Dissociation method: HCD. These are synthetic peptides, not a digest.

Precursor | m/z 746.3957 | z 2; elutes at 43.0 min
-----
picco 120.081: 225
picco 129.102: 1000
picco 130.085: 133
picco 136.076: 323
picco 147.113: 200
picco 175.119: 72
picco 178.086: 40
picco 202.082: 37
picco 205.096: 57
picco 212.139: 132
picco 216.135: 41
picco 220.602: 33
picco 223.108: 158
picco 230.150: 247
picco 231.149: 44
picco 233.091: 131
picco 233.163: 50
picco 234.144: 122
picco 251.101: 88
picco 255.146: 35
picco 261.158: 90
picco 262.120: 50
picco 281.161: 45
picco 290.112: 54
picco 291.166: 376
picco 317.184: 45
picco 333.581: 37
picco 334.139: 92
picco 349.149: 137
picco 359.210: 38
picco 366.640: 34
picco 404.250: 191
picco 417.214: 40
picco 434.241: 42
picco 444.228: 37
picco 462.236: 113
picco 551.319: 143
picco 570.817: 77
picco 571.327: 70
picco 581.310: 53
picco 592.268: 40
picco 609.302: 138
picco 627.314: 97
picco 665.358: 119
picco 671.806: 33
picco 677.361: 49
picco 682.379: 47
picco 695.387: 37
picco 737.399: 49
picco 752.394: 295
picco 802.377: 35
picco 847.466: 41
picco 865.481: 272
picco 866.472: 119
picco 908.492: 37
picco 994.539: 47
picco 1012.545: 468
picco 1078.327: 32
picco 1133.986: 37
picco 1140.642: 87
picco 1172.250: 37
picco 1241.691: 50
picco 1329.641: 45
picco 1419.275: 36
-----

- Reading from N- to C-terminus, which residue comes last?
  Lysine (K).

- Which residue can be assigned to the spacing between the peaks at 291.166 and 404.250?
  Measured gap 113.084 versus residue mass 113.084: a match to leucine or isoleucine (L/I).

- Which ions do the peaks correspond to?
  y1 +K at 147.113 | y2 +S at 234.144 | y3 +G at 291.166 | y4 +L at 404.250 | y5 +F at 551.319 | y6 +N at 665.358 | y7 +S at 752.394 | y8 +L at 865.481 | y9 +F at 1012.545 | y10 +K at 1140.642 | y10^2+ at 570.817 | y11 +T at 1241.691 | b2 +YS at 251.101 | b5 +TKF at 627.314 | y1-H2O at 129.102 | y1-NH3 at 130.085 | y2-H2O at 216.135 | y8-H2O at 847.466 | y9-H2O at 994.539 | b2-H2O at 233.091 | b3-H2O at 334.139 | b4-H2O at 462.236 | b5-H2O at 609.302 | a2 at 223.108 | parent-H2O^2+ at 737.399 | internal SN at 202.082 | internal TK-H2O at 212.139 | internal TK at 230.150 | internal FL-CO at 233.163 | internal FL at 261.158 | internal NF at 262.120 | internal STK at 317.184 | internal SNF at 349.149 | immonium F at 120.081 | immonium Y at 136.076

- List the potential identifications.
  YSTKFLSNFLGSK
Confidence: very strong

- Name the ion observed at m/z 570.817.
  What appears at m/z 570.817 is y10^2+, namely the last 10 residues (KFLSNFLGSK), charge 2+.

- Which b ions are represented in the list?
  b2 and b5.